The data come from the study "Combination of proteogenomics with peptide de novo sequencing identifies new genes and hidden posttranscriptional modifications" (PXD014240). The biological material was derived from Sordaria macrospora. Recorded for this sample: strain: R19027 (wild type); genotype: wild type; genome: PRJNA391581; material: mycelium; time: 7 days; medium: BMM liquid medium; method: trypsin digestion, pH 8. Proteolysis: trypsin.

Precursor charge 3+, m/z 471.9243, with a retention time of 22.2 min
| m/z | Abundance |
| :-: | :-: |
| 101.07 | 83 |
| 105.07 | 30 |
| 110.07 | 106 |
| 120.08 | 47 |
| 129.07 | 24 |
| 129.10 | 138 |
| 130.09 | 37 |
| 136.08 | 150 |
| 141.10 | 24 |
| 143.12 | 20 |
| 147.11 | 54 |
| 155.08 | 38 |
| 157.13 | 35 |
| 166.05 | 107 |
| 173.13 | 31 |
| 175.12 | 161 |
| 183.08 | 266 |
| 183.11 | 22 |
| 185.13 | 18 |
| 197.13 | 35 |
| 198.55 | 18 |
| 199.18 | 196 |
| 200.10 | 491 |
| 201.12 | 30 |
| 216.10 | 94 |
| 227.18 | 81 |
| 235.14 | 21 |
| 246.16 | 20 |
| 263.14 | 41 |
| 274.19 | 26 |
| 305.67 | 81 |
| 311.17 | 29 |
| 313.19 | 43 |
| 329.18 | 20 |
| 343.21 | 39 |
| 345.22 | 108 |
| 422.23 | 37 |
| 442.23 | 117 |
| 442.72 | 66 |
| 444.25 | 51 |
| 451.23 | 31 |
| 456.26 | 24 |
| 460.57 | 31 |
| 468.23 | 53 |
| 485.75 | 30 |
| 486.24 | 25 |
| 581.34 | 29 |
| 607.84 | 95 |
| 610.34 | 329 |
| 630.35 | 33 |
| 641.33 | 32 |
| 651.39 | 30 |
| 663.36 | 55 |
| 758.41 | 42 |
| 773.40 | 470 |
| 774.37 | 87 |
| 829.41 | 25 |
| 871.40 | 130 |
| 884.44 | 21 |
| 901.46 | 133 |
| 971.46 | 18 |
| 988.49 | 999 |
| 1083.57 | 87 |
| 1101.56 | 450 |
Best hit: AQILSQYHQAVR
ID confidence: 99%
Could also be: none
PTMs: none
Cleavages seen: 9 of 11
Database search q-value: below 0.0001
From protein: Transcriptional regulatory protein DEP1 (SMACR_04626, A0A8S9A2A5)
Location: 465-476
Protein's organism: Sordaria macrospora
Order not shown by the fragments: A1-Q2, H8-Q9
Peaks accounted for: {"110.07": "Imm-H", "136.08": "Imm-Y", "173.13": "internal-LS-CO", "175.12": "y1", "183.08": "b2-NH3", "183.11": "internal-LS-H2O", "199.18": "internal-IL-CO", "200.10": "b2", "201.12": "internal-LS", "216.10": "internal-SQ", "227.18": "internal-IL", "274.19": "y2", "305.67": "y5 2+", "311.17": "internal-LSQ-H2O", "313.19": "b3", "329.18": "internal-LSQ", "345.22": "y3", "442.72": "y7-NH3 2+", "451.23": "y7 2+", "456.26": "y4-NH3", "485.75": "y8-H2O 2+", "486.24": "y8-NH3 2+", "607.84": "y10 2+", "610.34": "y5", "663.36": "y11-NH3 2+", "773.40": "y6", "884.44": "y7-NH3", "901.46": "y7", "971.46": "y8-NH3", "988.49": "y8", "1083.57": "y9-H2O"}